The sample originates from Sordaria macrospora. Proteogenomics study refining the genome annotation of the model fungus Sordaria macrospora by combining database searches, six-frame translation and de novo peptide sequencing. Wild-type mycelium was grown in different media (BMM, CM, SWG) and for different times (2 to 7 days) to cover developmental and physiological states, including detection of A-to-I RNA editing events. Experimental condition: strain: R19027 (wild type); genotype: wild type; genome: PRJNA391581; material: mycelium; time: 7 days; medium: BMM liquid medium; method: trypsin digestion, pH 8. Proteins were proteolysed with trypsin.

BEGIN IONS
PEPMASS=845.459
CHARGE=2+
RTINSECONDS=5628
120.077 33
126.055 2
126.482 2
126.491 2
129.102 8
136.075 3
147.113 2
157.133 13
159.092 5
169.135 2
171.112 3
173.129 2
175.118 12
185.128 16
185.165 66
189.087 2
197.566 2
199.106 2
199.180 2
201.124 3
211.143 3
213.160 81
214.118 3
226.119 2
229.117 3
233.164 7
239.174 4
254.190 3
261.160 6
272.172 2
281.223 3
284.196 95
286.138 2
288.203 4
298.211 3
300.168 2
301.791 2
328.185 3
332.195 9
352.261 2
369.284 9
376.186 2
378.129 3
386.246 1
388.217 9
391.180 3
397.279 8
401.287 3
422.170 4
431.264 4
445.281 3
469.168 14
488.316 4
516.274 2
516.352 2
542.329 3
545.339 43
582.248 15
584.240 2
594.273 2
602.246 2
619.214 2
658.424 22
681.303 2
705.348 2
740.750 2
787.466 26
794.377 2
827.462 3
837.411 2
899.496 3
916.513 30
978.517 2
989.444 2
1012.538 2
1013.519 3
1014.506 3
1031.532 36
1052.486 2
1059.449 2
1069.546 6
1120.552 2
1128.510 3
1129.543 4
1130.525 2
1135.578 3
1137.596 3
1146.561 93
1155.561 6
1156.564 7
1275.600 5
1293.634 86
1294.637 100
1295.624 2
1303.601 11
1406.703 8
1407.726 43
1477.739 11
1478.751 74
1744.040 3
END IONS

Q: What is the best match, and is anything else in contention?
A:
  LVALFDDEEIGSLLR, probability 99%

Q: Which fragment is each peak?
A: 175.118 y1+, 288.203 y2+, 401.287 y3+, 488.316 y4+, 545.339 y5+, 658.424 y6+, 787.466 y7+, 916.513 y8+, 1031.532 y9+, 516.274 y9++, 1146.561 y10+, 1293.634 y11+, 1406.703 y12+, 1477.739 y13+, 213.160 b2+, 284.196 b3+, 397.279 b4+, 899.496 y8-NH3+, 1013.519 y9-H2O+, 1014.506 y9-NH3+, 1129.543 y10-NH3+, 1275.600 y11-H2O+, 185.165 a2+, 369.284 a4+, 157.133 internal-AL-CO, 171.112 internal-VA, 173.129 internal-SL-CO, 185.128 internal-AL, 201.124 internal-SL, 233.164 internal-LF-CO, 261.160 internal-LF, 332.195 internal-ALF, 376.186 internal-LFD, 378.129 internal-FDD, 431.264 internal-VALF, 1294.637 y11+ iso1

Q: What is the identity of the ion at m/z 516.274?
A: The peak at m/z 516.274 is assigned to y9++, which represents the last 9 residues (DEEIGSLLR), charge 2+.

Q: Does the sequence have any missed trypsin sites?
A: None.

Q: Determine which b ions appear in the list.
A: b2, b3 and b4.